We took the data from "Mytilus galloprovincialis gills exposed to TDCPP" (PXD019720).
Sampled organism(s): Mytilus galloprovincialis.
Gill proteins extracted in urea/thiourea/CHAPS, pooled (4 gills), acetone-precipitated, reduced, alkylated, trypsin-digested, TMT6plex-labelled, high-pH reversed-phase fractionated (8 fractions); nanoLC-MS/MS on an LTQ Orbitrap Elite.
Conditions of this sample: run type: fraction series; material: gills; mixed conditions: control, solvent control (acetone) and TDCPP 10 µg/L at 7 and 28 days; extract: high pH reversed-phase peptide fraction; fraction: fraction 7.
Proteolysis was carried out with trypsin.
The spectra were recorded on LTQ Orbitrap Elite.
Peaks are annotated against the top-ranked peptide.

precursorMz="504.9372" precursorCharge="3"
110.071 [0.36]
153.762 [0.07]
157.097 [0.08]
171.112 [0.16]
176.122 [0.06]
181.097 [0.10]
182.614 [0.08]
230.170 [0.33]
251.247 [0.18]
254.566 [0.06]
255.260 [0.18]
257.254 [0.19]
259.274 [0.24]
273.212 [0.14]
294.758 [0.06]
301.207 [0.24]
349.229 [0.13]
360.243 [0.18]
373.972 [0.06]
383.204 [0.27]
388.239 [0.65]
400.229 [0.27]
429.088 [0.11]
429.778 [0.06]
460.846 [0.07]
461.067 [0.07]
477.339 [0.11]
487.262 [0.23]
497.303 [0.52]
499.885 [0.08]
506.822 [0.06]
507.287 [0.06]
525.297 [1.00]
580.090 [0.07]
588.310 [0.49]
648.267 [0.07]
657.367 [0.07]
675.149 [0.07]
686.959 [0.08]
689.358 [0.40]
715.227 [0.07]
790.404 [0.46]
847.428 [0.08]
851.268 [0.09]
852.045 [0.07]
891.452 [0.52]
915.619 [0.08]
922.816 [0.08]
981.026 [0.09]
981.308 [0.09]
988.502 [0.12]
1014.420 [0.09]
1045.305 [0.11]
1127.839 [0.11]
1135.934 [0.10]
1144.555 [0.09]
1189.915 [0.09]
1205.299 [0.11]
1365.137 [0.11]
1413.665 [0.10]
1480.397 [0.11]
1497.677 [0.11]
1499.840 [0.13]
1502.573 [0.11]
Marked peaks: 110.071 is imm H, 230.170 is intact tag, 273.212 is a1+, 301.207 is b1+, 360.243 is a2+, 383.204 is y4-NH3+, 388.239 is b2+, 400.229 is y4+, 487.262 is y5+, 497.303 is a3+, 507.287 is b3-H2O+, 525.297 is b3+, 588.310 is y6+, 689.358 is y7+, 790.404 is y8+, 891.452 is y9+, 988.502 is y10+
Best hit: [TMT6plex]-ASHPTTTTSPAGR
Probability correct: 99%
Lower-ranked matches: none found
Mods: a TMT 6/10/11-plex tag on the N-terminus
Elemental formula: C60[13C]4H106N19[15N]O22
Calculated monoisotopic mass: 1511.7895 Da
Backbone bonds with an ion: 9 of 12
Protein's organism: Mytilus galloprovincialis